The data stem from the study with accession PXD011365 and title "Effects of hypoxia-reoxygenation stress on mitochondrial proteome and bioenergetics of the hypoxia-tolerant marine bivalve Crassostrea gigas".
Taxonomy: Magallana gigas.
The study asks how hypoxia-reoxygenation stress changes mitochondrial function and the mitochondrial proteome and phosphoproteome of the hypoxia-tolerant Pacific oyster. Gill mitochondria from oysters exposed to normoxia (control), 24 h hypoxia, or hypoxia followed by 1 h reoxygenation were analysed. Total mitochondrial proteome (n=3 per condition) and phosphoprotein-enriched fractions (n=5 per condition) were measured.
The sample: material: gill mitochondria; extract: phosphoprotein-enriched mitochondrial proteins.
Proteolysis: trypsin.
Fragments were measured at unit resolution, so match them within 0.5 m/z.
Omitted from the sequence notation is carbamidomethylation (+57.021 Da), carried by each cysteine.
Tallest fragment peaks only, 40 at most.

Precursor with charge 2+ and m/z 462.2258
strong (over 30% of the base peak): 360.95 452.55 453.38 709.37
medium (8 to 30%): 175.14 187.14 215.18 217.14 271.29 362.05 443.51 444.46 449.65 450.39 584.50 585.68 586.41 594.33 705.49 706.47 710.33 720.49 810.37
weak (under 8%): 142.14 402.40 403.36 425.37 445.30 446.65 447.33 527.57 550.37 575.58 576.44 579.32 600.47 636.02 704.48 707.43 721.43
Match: LTDFDNAK
Estimated confidence: 0.99
Calculated mass: 922.4396 Da
Error: -2.8 ppm
Bond coverage: 4 of 7
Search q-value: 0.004
Organism: Magallana gigas
Explained peaks: y4 (447.33), y5 (594.33), y6 (709.37), y7 (810.37), b2 (215.18), a2 (187.14), p-H2O^2 (453.38), y6+i (710.33)